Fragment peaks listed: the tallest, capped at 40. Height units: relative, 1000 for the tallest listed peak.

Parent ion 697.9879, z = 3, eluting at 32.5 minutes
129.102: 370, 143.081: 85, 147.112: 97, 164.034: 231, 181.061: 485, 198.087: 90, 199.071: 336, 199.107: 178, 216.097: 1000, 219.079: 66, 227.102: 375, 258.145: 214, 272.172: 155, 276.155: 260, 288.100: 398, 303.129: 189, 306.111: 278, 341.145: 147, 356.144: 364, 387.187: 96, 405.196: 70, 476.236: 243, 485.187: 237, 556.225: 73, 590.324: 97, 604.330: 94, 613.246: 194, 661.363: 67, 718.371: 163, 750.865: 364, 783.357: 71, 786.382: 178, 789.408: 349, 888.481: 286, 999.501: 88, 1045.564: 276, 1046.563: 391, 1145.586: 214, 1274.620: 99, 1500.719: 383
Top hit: SQSSMAPEEEQVANKAEEK, probability 99%
Mods: none | Formula: C84H138N24O36S | Bonds covered: 14 of 18 | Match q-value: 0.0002 | Taxon: Mus musculus | Order not fixed by the main ion series: S1-Q2, S4-M5, P7-E8, E10-Q11
Interpreted peaks: y1+ (147.112), y2+ (276.155), y3+ (405.196), y4+ (476.236), y5+ (604.330), y6+ (718.371), y7+ (789.408), y8+ (888.481), y10+ (1145.586), y11+ (1274.620), y13+ (1500.719), y13++ (750.865), y14++ (786.382), b2+ (216.097), b3+ (303.129), y1-H2O+ (129.102), y2-H2O+ (258.145), y3-H2O+ (387.187), y9-NH3+ (999.501), b2-H2O+ (198.087), b2-NH3+ (199.071), int(PE-CO) (199.107), int(SM) (219.079), int(PE) (227.102), int(SSM-H2O) (288.100), int(SSM) (306.111), int(PEE) (356.144), int(PEEE) (485.187), int(PEEEQ) (613.246)

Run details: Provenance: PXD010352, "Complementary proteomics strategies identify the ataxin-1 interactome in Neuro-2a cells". Species: Mus musculus. Digest: trypsin. The instrument was Q Exactive.